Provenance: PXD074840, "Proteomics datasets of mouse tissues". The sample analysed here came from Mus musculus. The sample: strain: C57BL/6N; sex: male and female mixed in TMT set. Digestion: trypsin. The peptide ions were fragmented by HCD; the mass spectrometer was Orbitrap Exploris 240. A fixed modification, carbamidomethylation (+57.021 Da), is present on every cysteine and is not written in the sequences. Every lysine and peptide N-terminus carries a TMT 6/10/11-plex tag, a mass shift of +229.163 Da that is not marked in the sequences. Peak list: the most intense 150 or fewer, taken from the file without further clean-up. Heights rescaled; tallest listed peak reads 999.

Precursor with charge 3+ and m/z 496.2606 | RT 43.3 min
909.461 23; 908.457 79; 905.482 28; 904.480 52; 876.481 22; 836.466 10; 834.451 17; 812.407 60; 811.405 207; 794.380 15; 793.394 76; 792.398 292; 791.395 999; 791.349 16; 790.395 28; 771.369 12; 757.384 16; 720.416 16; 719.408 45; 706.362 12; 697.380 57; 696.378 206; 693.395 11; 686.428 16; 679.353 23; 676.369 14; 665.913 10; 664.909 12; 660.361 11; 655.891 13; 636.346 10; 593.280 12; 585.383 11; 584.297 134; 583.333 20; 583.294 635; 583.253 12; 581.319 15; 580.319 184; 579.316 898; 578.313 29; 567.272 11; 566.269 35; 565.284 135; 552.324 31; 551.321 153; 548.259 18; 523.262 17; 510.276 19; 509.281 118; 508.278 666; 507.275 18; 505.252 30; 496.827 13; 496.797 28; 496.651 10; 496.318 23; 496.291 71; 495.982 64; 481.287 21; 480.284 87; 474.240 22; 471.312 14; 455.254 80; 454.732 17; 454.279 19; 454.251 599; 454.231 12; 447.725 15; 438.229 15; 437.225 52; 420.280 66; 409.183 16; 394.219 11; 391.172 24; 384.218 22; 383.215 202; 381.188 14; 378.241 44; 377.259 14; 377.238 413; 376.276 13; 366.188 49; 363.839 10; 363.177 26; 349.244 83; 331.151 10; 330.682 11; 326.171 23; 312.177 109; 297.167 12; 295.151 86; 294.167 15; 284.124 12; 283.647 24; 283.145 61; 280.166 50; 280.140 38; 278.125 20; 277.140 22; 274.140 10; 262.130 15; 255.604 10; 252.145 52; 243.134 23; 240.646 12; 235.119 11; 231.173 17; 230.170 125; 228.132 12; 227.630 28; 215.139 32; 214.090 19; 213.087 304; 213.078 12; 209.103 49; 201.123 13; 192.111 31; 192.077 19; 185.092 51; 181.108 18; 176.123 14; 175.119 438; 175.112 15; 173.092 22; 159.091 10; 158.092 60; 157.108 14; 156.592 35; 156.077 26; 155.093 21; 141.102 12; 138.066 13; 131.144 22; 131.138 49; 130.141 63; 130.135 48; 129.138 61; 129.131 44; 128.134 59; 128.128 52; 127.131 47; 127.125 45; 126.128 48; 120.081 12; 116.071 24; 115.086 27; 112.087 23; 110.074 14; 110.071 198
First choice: FMAPDIEAAHR (confidence 0.99)
Modified residues: only the fixed ones
Theoretical neutral mass: 1485.7601 Da
Cleavages seen: 10 of 10
Taxon: Mus musculus
Matched peaks:
m/z 110.071: Imm-H
m/z 112.087: Imm-R-NH3
m/z 120.081: Imm-F
m/z 126.128: reporter ion
m/z 127.125: reporter ion
m/z 127.131: reporter ion
m/z 128.128: reporter ion
m/z 128.134: reporter ion
m/z 129.131: reporter ion
m/z 129.138: reporter ion
m/z 130.135: reporter ion
m/z 130.141: reporter ion
m/z 131.138: reporter ion
m/z 131.144: reporter ion
m/z 156.592: y2^2
m/z 157.108: y1-H2O
m/z 158.092: y1-NH3
m/z 175.119: y1
m/z 176.123: y1 iso1
m/z 181.108: int AH-CO
m/z 185.092: int PD-CO
m/z 192.111: y3^2
m/z 209.103: int AH
m/z 213.087: int PD
m/z 214.090: int PD iso1
m/z 215.139: int IE-CO
m/z 227.630: y4^2
m/z 228.132: y4^2 iso1
m/z 230.170: intact tag
m/z 231.173: intact tag iso1
m/z 243.134: int IE
m/z 280.140: int AAH
m/z 283.145: y5-H2O^2
m/z 283.647: y5-H2O^2 iso1
m/z 284.124: int APD
m/z 294.167: y2-H2O
m/z 295.151: y2-NH3
m/z 312.177: y2
m/z 326.171: int PDI
m/z 349.244: a1
m/z 366.188: y3-NH3
m/z 377.238: b1
m/z 378.241: b1 iso1
m/z 383.215: y3
m/z 384.218: y3 iso1
m/z 409.183: int EAAH
m/z 437.225: y4-NH3
m/z 438.229: y4-NH3 iso1
m/z 454.251: y4
m/z 454.732: y8^2
m/z 455.254: y4 iso1
m/z 480.284: a2
m/z 481.287: a2 iso1
m/z 508.278: b2
m/z 509.281: b2 iso1
m/z 551.321: a3
m/z 552.324: a3 iso1
m/z 565.284: y5-H2O
m/z 566.269: y5-NH3
m/z 567.272: y5-NH3 iso1
m/z 579.316: b3
m/z 580.319: b3 iso1
m/z 581.319: b3 iso2
m/z 583.294: y5
m/z 584.297: y5 iso1
m/z 676.369: b4
m/z 679.353: y6-NH3
m/z 696.378: y6
m/z 697.380: y6 iso1
m/z 791.395: b5
m/z 792.398: b5 iso1
m/z 794.380: y7-NH3
m/z 811.405: y7
m/z 812.407: y7 iso1
m/z 876.481: a6
m/z 904.480: b6
m/z 905.482: b6 iso1
m/z 908.457: y8
m/z 909.461: y8 iso1